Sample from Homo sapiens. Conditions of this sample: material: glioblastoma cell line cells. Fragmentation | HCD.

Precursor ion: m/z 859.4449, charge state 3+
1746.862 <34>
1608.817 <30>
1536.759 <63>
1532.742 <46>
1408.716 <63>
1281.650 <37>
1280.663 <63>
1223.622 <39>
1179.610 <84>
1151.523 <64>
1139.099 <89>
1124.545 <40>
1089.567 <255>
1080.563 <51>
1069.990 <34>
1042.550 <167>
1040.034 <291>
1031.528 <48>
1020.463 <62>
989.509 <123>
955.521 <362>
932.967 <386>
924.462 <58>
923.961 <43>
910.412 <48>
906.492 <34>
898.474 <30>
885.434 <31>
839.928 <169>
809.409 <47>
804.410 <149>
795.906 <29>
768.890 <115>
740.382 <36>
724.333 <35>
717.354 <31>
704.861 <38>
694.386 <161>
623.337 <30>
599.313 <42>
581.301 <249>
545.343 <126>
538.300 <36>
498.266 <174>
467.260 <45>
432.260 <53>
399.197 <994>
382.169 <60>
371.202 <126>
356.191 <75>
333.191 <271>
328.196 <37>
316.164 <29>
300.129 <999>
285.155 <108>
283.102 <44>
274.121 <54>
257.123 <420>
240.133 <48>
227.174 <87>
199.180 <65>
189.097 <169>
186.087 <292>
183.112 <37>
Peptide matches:
1. [+43.0058]-AGQVVTIWAAGAGATHSPPTDLVWK, almost certain
Modifications: carbamylation on the N-terminus; Formula: C117H178N32O34; Calculated mass: 2575.3183 Da; Bond coverage: 17 of 24; Protein match: Prelamin-A/C (LMNA, P02545); Location: 491-515
Peak identities:
mz,ion
333.191,y2
432.260,y3
545.343,y4
955.521,y8
1042.550,y9
1179.610,y10
1280.663,y11
1408.716,y13
704.861,y13++
740.382,y14++
768.890,y15++
804.410,y16++
839.928,y17++
932.967,y18++
989.509,y19++
1040.034,y20++
1089.567,y21++
1139.099,y22++
300.129,b3
399.197,b4
498.266,b5
599.313,b6
898.474,b8
316.164,y2-NH3
923.961,y18-H2O++
924.462,y18-NH3++
1031.528,y20-NH3++
283.102,b3-NH3
382.169,b4-NH3
581.301,b6-H2O
694.386,b7-H2O
371.202,a4
186.087,internal GQ
257.123,internal AGAG
285.155,internal GQV
623.337,internal PPTDLV